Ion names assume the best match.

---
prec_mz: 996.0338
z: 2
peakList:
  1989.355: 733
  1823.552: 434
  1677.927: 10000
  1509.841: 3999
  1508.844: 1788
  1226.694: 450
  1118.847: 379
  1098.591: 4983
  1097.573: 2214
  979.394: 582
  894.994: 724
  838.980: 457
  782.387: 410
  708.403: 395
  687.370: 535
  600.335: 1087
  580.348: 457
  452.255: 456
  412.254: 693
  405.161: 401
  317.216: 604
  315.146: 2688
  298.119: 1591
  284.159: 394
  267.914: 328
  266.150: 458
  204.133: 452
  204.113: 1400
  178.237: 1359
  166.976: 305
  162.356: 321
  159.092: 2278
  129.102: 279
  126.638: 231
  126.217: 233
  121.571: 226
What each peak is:
- b2, 315.146
- W immonium, 159.092
- y11, 1097.573
- y15, 1508.844
- b2-17, 298.119
- y6, 600.335
- PSVK internal, 412.254
- y3, 317.216
- y7, 687.370
- PAP internal, 266.150
- y17^2, 838.980
- PAPSVK internal, 580.348
- y2, 204.133
- PSV internal, 284.159
- y1-18, 129.102
Rank 1: WQPAPSVKPIAESPGELGK [fairly confident]
Formula: C91H143N23O27 | Calculated mass: 1990.0524 Da | Error: +0.3 ppm | Intensity explained: 36% | Observed mass: 1990.053 Da

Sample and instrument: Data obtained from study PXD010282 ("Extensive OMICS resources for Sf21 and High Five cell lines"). The study covers Spodoptera frugiperda and Trichoplusia ni. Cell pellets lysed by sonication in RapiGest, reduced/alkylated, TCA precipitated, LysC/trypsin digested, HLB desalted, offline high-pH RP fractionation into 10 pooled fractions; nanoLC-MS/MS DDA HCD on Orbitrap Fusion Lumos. Experimental condition: strain: High Five; material: cells; extract: tryptic peptides, high pH reversed-phase prefractionated; method: MaxQuant Andromeda peak list, HCD FTMS. Enzyme used for proteolysis: trypsin. Charge deconvolution was applied to those fragments whose charge was readable.